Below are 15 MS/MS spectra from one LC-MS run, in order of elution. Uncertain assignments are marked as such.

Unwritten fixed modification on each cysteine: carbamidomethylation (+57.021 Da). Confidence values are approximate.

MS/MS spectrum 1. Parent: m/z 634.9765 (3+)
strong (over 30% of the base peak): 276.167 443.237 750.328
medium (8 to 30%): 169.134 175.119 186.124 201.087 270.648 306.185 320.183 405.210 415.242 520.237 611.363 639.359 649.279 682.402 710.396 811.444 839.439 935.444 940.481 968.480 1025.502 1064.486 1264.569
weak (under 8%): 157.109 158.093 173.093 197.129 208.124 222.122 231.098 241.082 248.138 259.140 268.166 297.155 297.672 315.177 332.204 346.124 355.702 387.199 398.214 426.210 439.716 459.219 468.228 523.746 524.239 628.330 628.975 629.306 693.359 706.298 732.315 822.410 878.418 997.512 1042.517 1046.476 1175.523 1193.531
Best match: RAGQP(+15.99)LAEEGKTEDETR, 70%
Ion assignments: y1-H2O (157.109) | y1-NH3 (158.093) | internal-AE-CO (173.093) | y1 (175.119) | internal-GK (186.124) | internal-AE (201.087) | internal-TE (231.098) | y2-NH3 (259.140) | y2 (276.167) | b6(2+) (320.183) | internal-TED (346.124) | b7(2+) (355.702) | y3-H2O (387.199) | y3 (405.210) | y7(2+) (439.716) | y8-H2O(2+) (459.219) | y8(2+) (468.228) | y4 (520.237) | y9-H2O(2+) (523.746) | y9-NH3(2+) (524.239) | a6 (611.363) | precursor-H2O(3+) (628.975) | precursor-NH3(3+) (629.306) | b6 (639.359) | y5 (649.279) | a7 (682.402) | b7 (710.396) | y6-H2O (732.315) | y6 (750.328) | a8 (811.444) | b8-NH3 (822.410) | b8 (839.439) | y7 (878.418) | y8 (935.444) | a9 (940.481) | b9 (968.480) | a10 (997.512) | b10 (1025.502) | y9-H2O (1046.476) | y9 (1064.486) | y10-H2O (1175.523) | y10 (1193.531) | y11 (1264.569)

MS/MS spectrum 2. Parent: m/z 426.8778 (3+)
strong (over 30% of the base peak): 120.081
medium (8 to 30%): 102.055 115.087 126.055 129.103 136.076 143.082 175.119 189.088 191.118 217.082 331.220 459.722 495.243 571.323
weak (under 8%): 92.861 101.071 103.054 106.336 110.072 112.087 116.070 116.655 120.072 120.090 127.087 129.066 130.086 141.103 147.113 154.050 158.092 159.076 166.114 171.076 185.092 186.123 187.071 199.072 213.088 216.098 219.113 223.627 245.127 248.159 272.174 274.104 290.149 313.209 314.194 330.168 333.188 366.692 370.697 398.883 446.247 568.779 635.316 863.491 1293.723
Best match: AAFAGESQAN(+0.98)RR, 99%
Monoisotopic mass: 1277.6113 Da
Explained intensity: 74%
Ion assignments: Q immonium (101.071) | E immonium (102.055) | R-NH3 immonium (112.087) | a2 (115.087) | F immonium (120.081) | internal-AG (129.066) | b2 (143.082) | y1-NH3 (158.092) | internal-GE-CO (159.076) | y2(2+) (166.114) | y1 (175.119) | internal-GE (187.071) | internal-ES-CO (189.088) | internal-AF-CO (191.118) | internal-ES-H2O (199.072) | internal-SQ (216.098) | internal-ES (217.082) | internal-AF (219.113) | y3(2+) (223.627) | internal-GES (274.104) | b3 (290.149) | y2-H2O (313.209) | y2-NH3 (314.194) | y2 (331.220) | y6(2+) (366.692) | y3 (446.247) | y8(2+) (459.722) | y9(2+) (495.243) | y10(2+) (568.779)

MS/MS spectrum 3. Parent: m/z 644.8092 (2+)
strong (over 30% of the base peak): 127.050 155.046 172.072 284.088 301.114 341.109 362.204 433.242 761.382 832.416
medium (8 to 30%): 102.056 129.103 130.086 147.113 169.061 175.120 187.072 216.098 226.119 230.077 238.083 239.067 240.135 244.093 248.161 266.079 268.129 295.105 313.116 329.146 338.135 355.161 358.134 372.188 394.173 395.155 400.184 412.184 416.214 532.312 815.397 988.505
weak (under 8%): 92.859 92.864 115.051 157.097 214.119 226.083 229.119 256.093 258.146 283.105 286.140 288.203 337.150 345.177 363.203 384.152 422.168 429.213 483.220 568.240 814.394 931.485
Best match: GNEGVANN(+0.98)VANTK, 65%; else GNEGVAN(+0.98)NVANTK, 30%
Localization is not certain.
Ion assignments, taking the likeliest candidate: E immonium (102.056) | y1-H2O (129.103) | y1-NH3 (130.086) | y1 (147.113) | b2-NH3 (155.046) | internal-GV (157.097) | internal-EG-H2O (169.061) | b2 (172.072) | internal-EG (187.072) | internal-NT (216.098) | internal-NE-H2O (226.083) | internal-NN(+0.98) (230.077) | internal-NE (244.093) | y2 (248.161) | internal-EGV-H2O (268.129) | b3-H2O (283.105) | b3-NH3 (284.088) | internal-EGV (286.140) | b3 (301.114) | internal-NN(+0.98)V (329.146) | b4-NH3 (341.109) | y3-NH3 (345.177) | b4 (358.134) | y3 (362.204) | y7-H2O(2+) (372.188) | internal-NEGV (400.184) | y4-NH3 (416.214) | y4 (433.242) | y5 (532.312) | y7 (761.382) | y8-NH3 (815.397) | y8 (832.416) | y9 (931.485) | y10 (988.505)

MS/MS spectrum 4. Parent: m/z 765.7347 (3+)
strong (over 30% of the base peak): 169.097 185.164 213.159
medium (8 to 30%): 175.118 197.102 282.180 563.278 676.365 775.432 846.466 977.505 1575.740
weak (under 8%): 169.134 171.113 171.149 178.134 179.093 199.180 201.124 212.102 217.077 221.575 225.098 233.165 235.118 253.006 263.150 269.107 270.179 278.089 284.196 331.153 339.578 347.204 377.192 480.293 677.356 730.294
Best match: VILGLSHPNYSHMAVLSEATR, 90%
Monoisotopic mass: 2294.1841 Da
Explained intensity: 72%
Ion assignments: internal-LG (171.113) | y1 (175.118) | a2 (185.164) | internal-SH-CO (197.102) | internal-LS (201.124) | internal-PN (212.102) | b2 (213.159) | internal-SH (225.098) | internal-HP (235.118) | internal-HM (269.107) | internal-ILG (284.196) | y3 (347.204) | y5 (563.278) | y6 (676.365) | internal-PNYSHM (730.294) | y7 (775.432) | y8 (846.466) | y9 (977.505) | y14 (1575.740)

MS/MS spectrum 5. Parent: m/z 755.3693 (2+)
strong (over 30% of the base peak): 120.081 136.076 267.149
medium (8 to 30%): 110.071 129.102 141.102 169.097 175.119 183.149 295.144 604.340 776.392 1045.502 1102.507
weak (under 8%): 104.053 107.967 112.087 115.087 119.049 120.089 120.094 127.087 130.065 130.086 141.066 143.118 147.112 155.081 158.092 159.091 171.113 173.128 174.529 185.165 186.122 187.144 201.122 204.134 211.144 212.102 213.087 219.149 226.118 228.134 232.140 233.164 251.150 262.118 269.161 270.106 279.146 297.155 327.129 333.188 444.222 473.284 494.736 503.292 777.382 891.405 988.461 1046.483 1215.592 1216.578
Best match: no peptide assigned

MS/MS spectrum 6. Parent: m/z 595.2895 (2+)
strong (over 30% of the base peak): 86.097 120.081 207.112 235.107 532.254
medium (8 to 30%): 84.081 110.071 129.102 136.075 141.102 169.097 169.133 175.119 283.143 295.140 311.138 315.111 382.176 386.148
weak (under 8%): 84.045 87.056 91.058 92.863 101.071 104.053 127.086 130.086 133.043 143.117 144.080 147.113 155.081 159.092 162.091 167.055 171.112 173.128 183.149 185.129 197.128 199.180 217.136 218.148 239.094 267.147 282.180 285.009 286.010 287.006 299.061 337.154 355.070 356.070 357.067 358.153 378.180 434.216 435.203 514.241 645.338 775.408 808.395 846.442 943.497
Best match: SFFYIPGCAK, 99%
Monoisotopic mass: 1188.5638 Da
Explained intensity: 69%
Peptide ends: one end was not made by the enzyme
Ion assignments: K-NH3 immonium (84.081) | L/I immonium (86.097) | F immonium (120.081) | internal-PG-CO (127.086) | y1-H2O (129.102) | y1-NH3 (130.086) | C(cam) immonium (133.043) | Y immonium (136.075) | y1 (147.113) | internal-PG (155.081) | a2 (207.112) | y2 (218.148) | b2 (235.107) | internal-FY-CO (283.143) | internal-FY (311.138) | internal-PGC (315.111) | y3 (378.180) | b3 (382.176) | internal-PGCA (386.148) | y4 (435.203) | y5 (532.254) | y6 (645.338) | y7 (808.395)

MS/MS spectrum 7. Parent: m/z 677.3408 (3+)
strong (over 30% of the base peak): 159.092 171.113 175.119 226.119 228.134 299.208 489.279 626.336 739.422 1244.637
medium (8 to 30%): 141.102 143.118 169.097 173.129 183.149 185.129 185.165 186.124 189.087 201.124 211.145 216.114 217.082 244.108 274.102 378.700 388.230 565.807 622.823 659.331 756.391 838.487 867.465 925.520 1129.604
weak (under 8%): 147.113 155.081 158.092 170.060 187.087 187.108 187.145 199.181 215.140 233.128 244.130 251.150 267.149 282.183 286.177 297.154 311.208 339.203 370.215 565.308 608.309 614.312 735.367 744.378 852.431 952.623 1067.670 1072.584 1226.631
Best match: LGGVSEGWN(+0.98)GFSVLHTAAAR, 99%
Monoisotopic mass: 2029.0017 Da
Explained intensity: 68%
Ion assignments: a2 (143.118) | y1-NH3 (158.092) | W immonium (159.092) | internal-VS-H2O (169.097) | b2 (171.113) | y1 (175.119) | internal-VS (187.108) | internal-SE-CO (189.087) | internal-GW-CO (216.114) | internal-SE (217.082) | internal-GVS-H2O (226.119) | b3 (228.134) | internal-GW (244.108) | internal-GVS (244.130) | internal-LH (251.150) | internal-SEG (274.102) | y7(2+) (370.215) | y4 (388.230) | y5 (489.279) | y11(2+) (565.308) | y12-NH3(2+) (614.312) | y12(2+) (622.823) | y6 (626.336) | y14-H2O(2+) (735.367) | y7 (739.422) | y14(2+) (744.378) | y8 (838.487) | y9 (925.520) | y10 (1072.584) | y11 (1129.604) | y12-H2O (1226.631) | y12 (1244.637)

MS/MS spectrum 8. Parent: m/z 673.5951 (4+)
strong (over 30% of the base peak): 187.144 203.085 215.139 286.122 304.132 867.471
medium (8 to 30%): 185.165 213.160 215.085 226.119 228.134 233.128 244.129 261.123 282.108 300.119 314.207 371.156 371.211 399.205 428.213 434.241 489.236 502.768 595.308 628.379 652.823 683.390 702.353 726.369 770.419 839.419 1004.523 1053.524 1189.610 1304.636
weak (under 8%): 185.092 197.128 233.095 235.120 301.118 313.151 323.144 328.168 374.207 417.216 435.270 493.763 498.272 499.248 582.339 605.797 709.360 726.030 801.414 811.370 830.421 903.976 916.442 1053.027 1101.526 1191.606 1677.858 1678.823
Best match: RREEFLELAAGGEHDLPPWLAQR with an M+1 precursor, 25%; else LTVFDPTLAAQMEVAERIMREDR, 20%
Another sequence also explains some of the peaks.
Ion assignments, taking the likeliest candidate: y3 (374.207) | y7(2+) (434.241) | y6 (770.419) | b22(3+) (839.419) | y7 (867.471)

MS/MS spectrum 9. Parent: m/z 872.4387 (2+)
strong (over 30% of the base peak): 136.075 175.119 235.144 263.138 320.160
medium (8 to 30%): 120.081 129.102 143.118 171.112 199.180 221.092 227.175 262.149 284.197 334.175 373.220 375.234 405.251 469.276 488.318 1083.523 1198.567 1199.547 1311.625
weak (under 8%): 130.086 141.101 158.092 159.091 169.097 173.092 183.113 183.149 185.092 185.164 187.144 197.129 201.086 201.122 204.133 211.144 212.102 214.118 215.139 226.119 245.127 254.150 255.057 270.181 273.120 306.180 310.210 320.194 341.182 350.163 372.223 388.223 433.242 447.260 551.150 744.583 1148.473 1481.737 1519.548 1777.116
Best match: VYGILN(+0.98)GTCNYILSR, 99%
Monoisotopic mass: 1742.8662 Da
Explained intensity: 74%
Ion assignments: Y immonium (136.075) | internal-GI-CO (143.118) | y1-NH3 (158.092) | internal-GI (171.112) | y1 (175.119) | internal-LS-H2O (183.113) | internal-IL-CO (199.180) | internal-LS (201.122) | internal-YG (221.092) | internal-IL (227.175) | a2 (235.144) | b2-H2O (245.127) | y2 (262.149) | b2 (263.138) | internal-GIL (284.197) | b3 (320.160) | internal-YGI (334.175) | y3 (375.234) | a4 (405.251) | b4 (433.242) | internal-YGIL (447.260) | y4 (488.318) | y9 (1083.523) | y11 (1311.625) | y13 (1481.737)

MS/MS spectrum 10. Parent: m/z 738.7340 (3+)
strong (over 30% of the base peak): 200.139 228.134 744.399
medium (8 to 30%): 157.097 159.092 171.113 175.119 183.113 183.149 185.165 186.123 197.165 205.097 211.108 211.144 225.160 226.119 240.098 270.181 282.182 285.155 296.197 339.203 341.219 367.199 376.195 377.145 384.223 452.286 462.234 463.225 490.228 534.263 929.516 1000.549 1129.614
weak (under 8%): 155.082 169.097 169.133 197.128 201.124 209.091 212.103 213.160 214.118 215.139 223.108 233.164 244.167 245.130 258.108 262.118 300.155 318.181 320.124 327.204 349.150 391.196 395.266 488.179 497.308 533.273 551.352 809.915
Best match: GVLNIVN(+0.98)GFGLEAGKPLASSNR, 90%
Monoisotopic mass: 2213.1804 Da
Explained intensity: 39%
Ion assignments: b2 (157.097) | y1 (175.119) | y4-H2O(2+) (223.108) | internal-EAG-H2O (240.098) | internal-EAG (258.108) | internal-GFG (262.118) | b3 (270.181) | internal-PLA (282.182) | internal-GLE (300.155) | internal-FGL (318.181) | internal-N(+0.98)GF (320.124) | internal-VLN (327.204) | internal-LNI (341.219) | b4-NH3 (367.199) | y3 (376.195) | internal-N(+0.98)GFG (377.145) | b4 (384.223) | y4 (463.225) | b5 (497.308) | y5 (534.263) | y7 (744.399) | y16(2+) (809.915) | y9 (929.516) | y10 (1000.549)

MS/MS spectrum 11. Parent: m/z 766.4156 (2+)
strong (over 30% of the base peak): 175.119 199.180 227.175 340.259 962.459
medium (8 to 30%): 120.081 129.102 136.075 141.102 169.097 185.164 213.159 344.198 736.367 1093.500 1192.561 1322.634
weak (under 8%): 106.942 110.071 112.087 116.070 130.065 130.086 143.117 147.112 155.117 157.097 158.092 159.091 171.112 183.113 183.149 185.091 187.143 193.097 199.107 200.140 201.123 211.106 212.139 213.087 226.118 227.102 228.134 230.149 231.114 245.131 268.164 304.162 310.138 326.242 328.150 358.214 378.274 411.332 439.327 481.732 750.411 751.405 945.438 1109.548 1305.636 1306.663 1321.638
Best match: LILVMPESMSLE(+14.02)R, 30%; else LILVMPE(+14.02)SMSLER, 10%; else LILVMPE(+14.02)SMSIER, 5%
Ion assignments, taking the likeliest candidate: R-NH3 immonium (112.087) | y1-NH3 (158.092) | y1 (175.119) | internal-SL-H2O (183.113) | internal-LV-CO (185.164) | internal-PE-CO (199.107) | a2 (199.180) | internal-SL (201.123) | internal-LV (213.159) | internal-PE (227.102) | b2 (227.175) | internal-VM (231.114) | internal-ILV (326.242) | b3 (340.259) | internal-LVM (344.198) | a4 (411.332) | b4 (439.327) | y8(2+) (481.732) | y6 (736.367) | y8-NH3 (945.438) | y8 (962.459) | y9 (1093.500) | y10 (1192.561)

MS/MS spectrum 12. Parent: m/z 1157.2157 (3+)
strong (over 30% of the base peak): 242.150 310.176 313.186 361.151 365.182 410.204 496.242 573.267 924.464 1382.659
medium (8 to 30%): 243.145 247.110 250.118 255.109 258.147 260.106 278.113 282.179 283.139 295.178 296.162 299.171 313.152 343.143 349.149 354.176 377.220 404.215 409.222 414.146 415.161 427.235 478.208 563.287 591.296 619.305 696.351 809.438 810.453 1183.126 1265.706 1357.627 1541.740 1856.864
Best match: no peptide assigned

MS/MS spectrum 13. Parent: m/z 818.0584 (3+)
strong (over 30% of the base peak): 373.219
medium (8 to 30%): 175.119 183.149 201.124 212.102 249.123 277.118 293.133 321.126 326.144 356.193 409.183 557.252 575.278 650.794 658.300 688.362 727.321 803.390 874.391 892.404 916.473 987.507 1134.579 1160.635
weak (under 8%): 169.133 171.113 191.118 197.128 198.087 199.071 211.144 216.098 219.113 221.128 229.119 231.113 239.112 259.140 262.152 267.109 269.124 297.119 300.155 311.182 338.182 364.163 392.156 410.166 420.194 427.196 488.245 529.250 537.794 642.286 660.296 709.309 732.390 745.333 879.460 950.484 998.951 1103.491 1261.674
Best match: (+26.02)-MYVHTSFPNNTFALDLSDPTR, 90%
Monoisotopic mass: 2451.1529 Da
Explained intensity: 78%
Ion assignments: y1 (175.119) | internal-FA-CO (191.118) | internal-NT-H2O (198.087) | internal-LS (201.124) | internal-PN (212.102) | internal-NT (216.098) | internal-FA (219.113) | internal-TF-CO (221.128) | internal-LD (229.119) | internal-TF-H2O (231.113) | internal-HT (239.112) | internal-TF (249.123) | y2-NH3 (259.140) | a2 (293.133) | internal-ALD (300.155) | b2 (321.126) | internal-HTS (326.144) | internal-VHT (338.182) | y3-NH3 (356.193) | b6-H2O(2+) (364.163) | y3 (373.219) | b3 (420.194) | internal-PNNT (427.196) | y4 (488.245) | b4 (557.252) | y5 (575.278) | b11-H2O(2+) (650.794) | b5 (658.300) | y6 (688.362) | b6-H2O (727.321) | b6 (745.333) | y7 (803.390) | b7-H2O (874.391) | b7 (892.404) | y8 (916.473) | y9 (987.507) | b9 (1103.491) | y10 (1134.579)

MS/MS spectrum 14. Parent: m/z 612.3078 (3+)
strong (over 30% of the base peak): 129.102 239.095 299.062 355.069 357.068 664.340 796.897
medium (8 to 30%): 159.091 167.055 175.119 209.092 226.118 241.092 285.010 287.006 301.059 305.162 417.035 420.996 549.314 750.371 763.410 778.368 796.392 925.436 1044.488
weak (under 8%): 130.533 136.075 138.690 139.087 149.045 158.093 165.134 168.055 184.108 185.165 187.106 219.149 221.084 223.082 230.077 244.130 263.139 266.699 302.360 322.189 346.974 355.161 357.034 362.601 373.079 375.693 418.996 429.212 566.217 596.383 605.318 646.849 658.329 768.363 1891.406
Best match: DKGQDVLFFVDNIFR, carrying a sodium ion in place of a proton (+21.982 Da) at an undetermined site, 90%
Ion assignments: y1-NH3 (158.093) | y1 (175.119) | b2-H2O (226.118) | b2 (244.130) | y2-NH3 (305.162) | y2 (322.189) | b4 (429.212) | y4 (549.314) | b5 (566.217) | y5 (664.340) | a7 (750.371) | y6 (763.410) | b7 (778.368) | y13(2+) (796.392) | y13(2+) iso1 (796.897) | b8 (925.436)

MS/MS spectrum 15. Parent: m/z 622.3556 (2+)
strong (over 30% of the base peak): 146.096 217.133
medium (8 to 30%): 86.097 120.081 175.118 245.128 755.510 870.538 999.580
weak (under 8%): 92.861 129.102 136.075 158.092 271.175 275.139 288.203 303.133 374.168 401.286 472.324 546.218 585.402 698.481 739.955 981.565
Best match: (+26.02)-AFEDGLLALLR, 80%
Ion assignments: L/I immonium (86.097) | F immonium (120.081) | y1-NH3 (158.092) | y1 (175.118) | a2 (217.133) | b2 (245.128) | y2-NH3 (271.175) | y2 (288.203) | b3 (374.168) | y3 (401.286) | y4 (472.324) | b5 (546.218) | y5 (585.402) | y7 (755.510) | y8 (870.538) | y9-H2O (981.565) | y9 (999.580)

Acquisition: Experimental condition: organism: bioreactor microbial community (Methylocystis, Pseudoxanthomonas, Meiothermus); treatment: methane with selenate as electron acceptor. Protease: trypsin. MS/MS on Q Exactive Plus, fragmentation by HCD.